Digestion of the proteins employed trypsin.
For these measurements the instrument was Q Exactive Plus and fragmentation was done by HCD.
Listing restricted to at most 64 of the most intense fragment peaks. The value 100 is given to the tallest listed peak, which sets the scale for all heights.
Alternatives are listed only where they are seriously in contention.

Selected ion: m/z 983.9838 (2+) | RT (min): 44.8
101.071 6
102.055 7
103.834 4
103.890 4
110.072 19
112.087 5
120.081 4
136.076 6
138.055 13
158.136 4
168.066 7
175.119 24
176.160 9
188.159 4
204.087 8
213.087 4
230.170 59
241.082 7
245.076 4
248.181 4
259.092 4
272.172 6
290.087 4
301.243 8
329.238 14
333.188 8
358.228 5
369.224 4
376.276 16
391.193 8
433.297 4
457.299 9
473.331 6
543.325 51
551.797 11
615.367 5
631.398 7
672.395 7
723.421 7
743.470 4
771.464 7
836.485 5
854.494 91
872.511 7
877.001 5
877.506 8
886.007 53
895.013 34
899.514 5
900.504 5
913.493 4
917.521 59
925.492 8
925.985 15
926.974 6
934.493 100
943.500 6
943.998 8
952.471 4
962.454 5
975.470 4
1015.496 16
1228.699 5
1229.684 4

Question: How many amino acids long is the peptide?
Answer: Residue count: 16.

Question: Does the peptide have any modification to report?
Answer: Yes (a TMT 6/10/11-plex tag on the N-terminus, phosphorylation on T7 and phosphorylation on T11).

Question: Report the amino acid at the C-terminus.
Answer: R (arginine).

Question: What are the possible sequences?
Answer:
#1 (+229.16)-VQGTGVT(+79.97)PPPT(+79.97)PLGTR (almost certain)

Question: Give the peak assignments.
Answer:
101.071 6 Q immonium
102.055 7 none
103.834 4 none
103.890 4 none
110.072 19 none
112.087 5 R-NH3 immonium
120.081 4 none
136.076 6 none
138.055 13 none
158.136 4 none
168.066 7 none
175.119 24 y1
176.160 9 none
188.159 4 none
204.087 8 none
213.087 4 none
230.170 59 whole tag
241.082 7 none
245.076 4 none
248.181 4 none
259.092 4 none
272.172 6 none
290.087 4 none
301.243 8 a1
329.238 14 b1
333.188 8 y3
358.228 5 none
369.224 4 none
376.276 16 none
391.193 8 none
433.297 4 none
457.299 9 b2
473.331 6 none
543.325 51 y5
551.797 11 none
615.367 5 b4
631.398 7 none
672.395 7 b5
723.421 7 y7-H3PO4
743.470 4 none
771.464 7 b6
836.485 5 none
854.494 91 b7-H3PO4
872.511 7 none
877.001 5 none
877.506 8 none
886.007 53 none
895.013 34 none
899.514 5 none
900.504 5 none
913.493 4 none
917.521 59 y9-H3PO4
925.492 8 none
925.985 15 none
926.974 6 none
934.493 100 none
943.500 6 none
943.998 8 none
952.471 4 b7
962.454 5 none
975.470 4 precursor-NH3++
1015.496 16 y9
1228.699 5 none
1229.684 4 none

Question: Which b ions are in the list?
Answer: b1, b2, b4, b5, b6 and b7.

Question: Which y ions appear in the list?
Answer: y1, y3, y5 and y9.

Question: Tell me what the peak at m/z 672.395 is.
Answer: The ion b5 accounts for m/z 672.395: the first 5 residues (VQGTG), charge 1+.

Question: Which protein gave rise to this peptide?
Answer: Pyridoxal-dependent decarboxylase domain-containing protein 1 (Pdxdc1, Q99K01), residues 681 to 696.